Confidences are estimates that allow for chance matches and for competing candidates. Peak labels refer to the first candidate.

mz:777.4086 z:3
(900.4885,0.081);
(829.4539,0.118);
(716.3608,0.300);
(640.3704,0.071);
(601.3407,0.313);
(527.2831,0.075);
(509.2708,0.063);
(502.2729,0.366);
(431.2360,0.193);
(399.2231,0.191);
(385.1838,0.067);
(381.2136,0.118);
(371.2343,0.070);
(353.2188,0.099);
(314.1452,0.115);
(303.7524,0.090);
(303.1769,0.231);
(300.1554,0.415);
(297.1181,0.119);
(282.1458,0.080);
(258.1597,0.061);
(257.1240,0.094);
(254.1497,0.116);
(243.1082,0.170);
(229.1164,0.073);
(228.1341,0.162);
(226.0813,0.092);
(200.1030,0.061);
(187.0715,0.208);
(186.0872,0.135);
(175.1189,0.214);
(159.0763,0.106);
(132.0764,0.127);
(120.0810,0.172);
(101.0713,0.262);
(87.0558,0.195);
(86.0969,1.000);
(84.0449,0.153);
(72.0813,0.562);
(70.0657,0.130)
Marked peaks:
72.0813: Imm-V
84.0449: Imm-E-H2O
86.0969: Imm-L/I
87.0558: Imm-N
101.0713: Imm-Q
120.0810: Imm-F
159.0763: a2
175.1189: y1
186.0872: internal AN
187.0715: b2
200.1030: internal QA
228.1341: internal VQ
229.1164: internal LD
243.1082: internal NQ
257.1240: internal AAN
282.1458: b3-H2O
300.1554: b3
303.1769: y3
314.1452: internal ANQ
381.2136: b4-H2O
385.1838: internal AANQ
399.2231: b4
431.2360: y4
502.2729: y5
509.2708: b5-H2O
527.2831: b5
601.3407: y6
640.3704: b6
716.3608: y7
829.4539: y8
900.4885: y9
Putative peptide: EGIVQLTFSAANQAALDVAQGAR
Chance of being right: 99%
Modified residues: none; Mass error: +0.6 ppm; Share of listed intensity explained: 88%; Bond coverage: 13 of 22; Source protein: Aspartate--tRNA(Asp/Asn) ligase (aspS, A0ABM9MLX5)

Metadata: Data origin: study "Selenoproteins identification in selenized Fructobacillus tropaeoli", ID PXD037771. Source species: Fructobacillus tropaeoli. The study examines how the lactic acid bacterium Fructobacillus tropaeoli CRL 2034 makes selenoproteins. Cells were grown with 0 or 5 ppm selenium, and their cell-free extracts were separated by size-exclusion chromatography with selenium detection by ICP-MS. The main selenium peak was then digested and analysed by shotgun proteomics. Sample details: strain: CRL 2034; material: cell-free extract; medium: MRSf; time: 24 h growth; extract: size-exclusion chromatography selenium peak fraction, trypsin digest. enzyme=trypsin. MS/MS on Q Exactive HF, fragmentation by HCD.